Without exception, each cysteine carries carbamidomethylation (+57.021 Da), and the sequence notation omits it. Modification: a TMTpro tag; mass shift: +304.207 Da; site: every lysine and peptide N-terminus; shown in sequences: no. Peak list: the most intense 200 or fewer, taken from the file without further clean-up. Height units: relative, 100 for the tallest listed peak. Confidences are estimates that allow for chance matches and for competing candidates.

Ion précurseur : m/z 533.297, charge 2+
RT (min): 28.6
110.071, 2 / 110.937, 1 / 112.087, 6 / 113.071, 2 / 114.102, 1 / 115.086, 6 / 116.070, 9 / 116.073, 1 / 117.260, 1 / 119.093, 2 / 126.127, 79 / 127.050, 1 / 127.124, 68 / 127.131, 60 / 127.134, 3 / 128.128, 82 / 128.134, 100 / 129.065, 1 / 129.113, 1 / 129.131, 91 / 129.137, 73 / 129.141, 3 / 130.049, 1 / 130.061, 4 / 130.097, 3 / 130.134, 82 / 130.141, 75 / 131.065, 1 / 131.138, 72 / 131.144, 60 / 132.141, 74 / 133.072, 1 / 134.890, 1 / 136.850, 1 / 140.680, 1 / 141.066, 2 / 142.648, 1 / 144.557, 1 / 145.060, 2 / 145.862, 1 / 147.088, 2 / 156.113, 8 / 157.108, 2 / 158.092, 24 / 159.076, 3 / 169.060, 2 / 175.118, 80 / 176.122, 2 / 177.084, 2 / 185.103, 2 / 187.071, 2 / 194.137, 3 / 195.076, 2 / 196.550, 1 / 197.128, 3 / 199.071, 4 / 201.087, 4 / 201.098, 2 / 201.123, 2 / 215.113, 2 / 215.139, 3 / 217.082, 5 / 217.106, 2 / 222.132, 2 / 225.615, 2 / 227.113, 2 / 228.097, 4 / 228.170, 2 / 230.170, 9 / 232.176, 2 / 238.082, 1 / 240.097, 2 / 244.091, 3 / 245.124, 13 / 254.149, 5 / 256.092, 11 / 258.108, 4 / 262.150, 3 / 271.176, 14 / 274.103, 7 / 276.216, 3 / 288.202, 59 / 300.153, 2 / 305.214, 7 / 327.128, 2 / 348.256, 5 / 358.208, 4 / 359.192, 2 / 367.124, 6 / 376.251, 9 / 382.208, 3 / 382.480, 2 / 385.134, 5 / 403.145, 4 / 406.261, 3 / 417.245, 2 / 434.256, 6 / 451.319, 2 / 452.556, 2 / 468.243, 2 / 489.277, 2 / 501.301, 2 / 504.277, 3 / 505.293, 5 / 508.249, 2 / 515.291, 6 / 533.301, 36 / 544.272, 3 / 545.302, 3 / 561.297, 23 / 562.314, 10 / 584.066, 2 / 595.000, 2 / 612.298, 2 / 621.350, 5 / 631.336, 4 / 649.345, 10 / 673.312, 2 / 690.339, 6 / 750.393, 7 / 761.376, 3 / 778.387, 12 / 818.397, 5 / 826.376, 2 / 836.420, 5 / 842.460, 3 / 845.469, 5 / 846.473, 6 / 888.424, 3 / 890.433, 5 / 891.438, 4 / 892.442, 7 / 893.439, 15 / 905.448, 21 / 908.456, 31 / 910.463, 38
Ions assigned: 112.09 [Imm-R-NH3], 126.13 [reporter ion], 127.05 [int. GS-H2O], 127.12 [reporter ion], 127.13 [reporter ion], 127.13 [reporter ion], 128.13 [reporter ion], 128.13 [reporter ion], 129.11 [Imm-R], 129.13 [reporter ion], 129.14 [reporter ion], 129.14 [reporter ion], 130.13 [reporter ion], 130.14 [reporter ion], 131.14 [reporter ion], 131.14 [reporter ion], 132.14 [reporter ion], 145.06 [int. GS], 157.11 [y1-H2O], 158.09 [y1-NH3], 159.08 [int. EG-CO], 169.06 [int. EG-H2O], 175.12 [y1], 176.12 [y1+i], 187.07 [int. EG], 199.07 [int. SE-H2O], 217.08 [int. SE], 256.09 [int. EGS-H2O], 271.18 [y2-NH3], 274.10 [int. EGS], 288.20 [y2], 305.21 [cleaved tag], 348.26 [a1], 376.25 [b1], 403.15 [int. EGSE], 417.25 [y3], 504.28 [y4], 505.29 [b2], 544.27 [y5-NH3], 561.30 [y5], 562.31 [b3], 621.35 [a4], 631.34 [b4-H2O], 649.35 [b4], 673.31 [y6-NH3], 690.34 [y6], 750.39 [a5], 778.39 [b5]
Plausible peptides:
- AEGSEIR [almost certain, 99%]
Monoisotopic mass: 1064.5787 Da
Share of listed intensity explained: 76%
Backbone bonds with an ion: 6 of 6
Organism: Mus musculus

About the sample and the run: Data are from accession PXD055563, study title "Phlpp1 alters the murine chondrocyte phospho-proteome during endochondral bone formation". Derived from Mus musculus. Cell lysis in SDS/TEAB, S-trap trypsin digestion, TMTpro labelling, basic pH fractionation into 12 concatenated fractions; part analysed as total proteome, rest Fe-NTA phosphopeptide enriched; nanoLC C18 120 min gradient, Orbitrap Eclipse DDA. The sample: material: chondrocytes; extract: total protein (unenriched); fraction: 10. Protease used: trypsin.